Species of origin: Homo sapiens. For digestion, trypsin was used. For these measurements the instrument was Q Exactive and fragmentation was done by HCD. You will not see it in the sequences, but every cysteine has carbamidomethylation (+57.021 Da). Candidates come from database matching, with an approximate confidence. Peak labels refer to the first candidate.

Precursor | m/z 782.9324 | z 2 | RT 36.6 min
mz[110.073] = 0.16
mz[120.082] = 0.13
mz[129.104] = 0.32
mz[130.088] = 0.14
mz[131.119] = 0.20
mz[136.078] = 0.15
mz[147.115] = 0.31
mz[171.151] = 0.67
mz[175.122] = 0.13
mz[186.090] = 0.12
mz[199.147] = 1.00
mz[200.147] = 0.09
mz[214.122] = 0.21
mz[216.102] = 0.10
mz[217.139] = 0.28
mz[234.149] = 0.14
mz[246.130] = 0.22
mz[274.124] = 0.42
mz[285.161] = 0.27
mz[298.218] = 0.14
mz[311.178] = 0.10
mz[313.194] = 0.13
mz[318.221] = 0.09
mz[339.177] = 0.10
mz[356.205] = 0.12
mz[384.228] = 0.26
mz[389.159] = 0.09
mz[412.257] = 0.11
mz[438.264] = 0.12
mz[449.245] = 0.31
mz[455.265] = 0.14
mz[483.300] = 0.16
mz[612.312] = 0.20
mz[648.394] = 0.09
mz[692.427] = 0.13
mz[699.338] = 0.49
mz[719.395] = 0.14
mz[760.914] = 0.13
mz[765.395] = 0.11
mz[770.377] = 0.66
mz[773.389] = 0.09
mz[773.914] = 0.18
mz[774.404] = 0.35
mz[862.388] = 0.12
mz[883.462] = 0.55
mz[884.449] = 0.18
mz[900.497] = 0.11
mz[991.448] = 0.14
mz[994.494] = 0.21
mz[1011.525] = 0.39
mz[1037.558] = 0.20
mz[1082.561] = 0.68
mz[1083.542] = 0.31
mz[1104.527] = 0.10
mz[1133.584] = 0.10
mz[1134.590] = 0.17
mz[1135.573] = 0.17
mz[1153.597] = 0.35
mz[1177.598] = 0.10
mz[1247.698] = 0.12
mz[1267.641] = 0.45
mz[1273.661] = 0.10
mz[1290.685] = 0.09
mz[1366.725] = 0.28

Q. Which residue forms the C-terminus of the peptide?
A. K = lysine.

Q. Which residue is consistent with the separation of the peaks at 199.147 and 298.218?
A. The residue matching the gap of 99.071 is valine (V), residue mass 99.068.

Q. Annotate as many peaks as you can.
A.
mz,ion
147.115,y1
234.149,y2
449.245,y4
612.312,y5
699.338,y6
770.377,y7
883.462,y8
1011.525,y9
1082.561,y10
1153.597,y11
1267.641,y12
1366.725,y13
199.147,b2
298.218,b3
412.257,b4
483.300,b5
129.104,y1-H2O
130.088,y1-NH3
994.494,y9-NH3
171.151,a2
186.090,internal NA
214.122,internal VN
216.102,internal SQ
285.161,internal VNA
384.228,internal VVNA
136.078,Y immonium
200.147,b2 iso1

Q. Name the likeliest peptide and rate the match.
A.
1. VVVNAAQLASYSQSK (99%)